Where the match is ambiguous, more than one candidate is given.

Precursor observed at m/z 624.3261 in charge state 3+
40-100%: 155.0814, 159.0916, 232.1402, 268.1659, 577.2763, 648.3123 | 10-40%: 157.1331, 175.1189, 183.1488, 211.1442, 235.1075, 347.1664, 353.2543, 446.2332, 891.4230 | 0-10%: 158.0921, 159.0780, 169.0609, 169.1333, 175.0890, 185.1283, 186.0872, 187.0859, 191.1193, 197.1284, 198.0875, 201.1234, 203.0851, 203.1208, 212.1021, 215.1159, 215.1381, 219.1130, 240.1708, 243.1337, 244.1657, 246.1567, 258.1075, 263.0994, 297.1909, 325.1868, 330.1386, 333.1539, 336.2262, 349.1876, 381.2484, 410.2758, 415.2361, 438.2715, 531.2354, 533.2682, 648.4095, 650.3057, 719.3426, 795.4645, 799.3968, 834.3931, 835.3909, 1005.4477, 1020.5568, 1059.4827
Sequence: GPLLGPLFANGWAMVDGR (99%)
Modified residues: none
Precursor mass error: +0.3 ppm
Share of listed intensity explained: 78%
Backbone bonds with an ion: 14 of 17
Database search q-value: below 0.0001
Observed mass: 1869.956 Da
Order taken from the database: G1-P2, P6-L7, F8-A9
Annotation: y1 175.1189 | y2 232.1402 | y3 347.1664 | y4 446.2332 | y5 577.2763 | y6 648.3123 | y7 834.3931 | y8 891.4230 | y9 1005.4477 | b2 155.0814 | b3 268.1659 | b4 381.2484 | b5 438.2715 | b7 648.4095 | y1-NH3 158.0921 | y2-NH3 215.1159 | y3-NH3 330.1386 | b11-NH3 1020.5568 | a3 240.1708 | a4 353.2543 | a5 410.2758 | internal AM-CO 175.0890 | internal PL-CO 183.1488 | internal AN 186.0872 | internal FA-CO 191.1193 | internal AM 203.0851 | internal PL 211.1442 | internal FA 219.1130 | internal FAN 333.1539 | internal GPLF 415.2361 | W immonium 159.0916

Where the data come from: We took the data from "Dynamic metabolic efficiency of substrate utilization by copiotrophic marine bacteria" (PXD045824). Organisms in this study: Alteromonas macleodii and Ruegeria pomeroyi DSS-3. Conditions of this sample: strain: DSS-3; material: cells; medium: acetate. Peptides were produced with trypsin as the protease. Instrument | Orbitrap Fusion.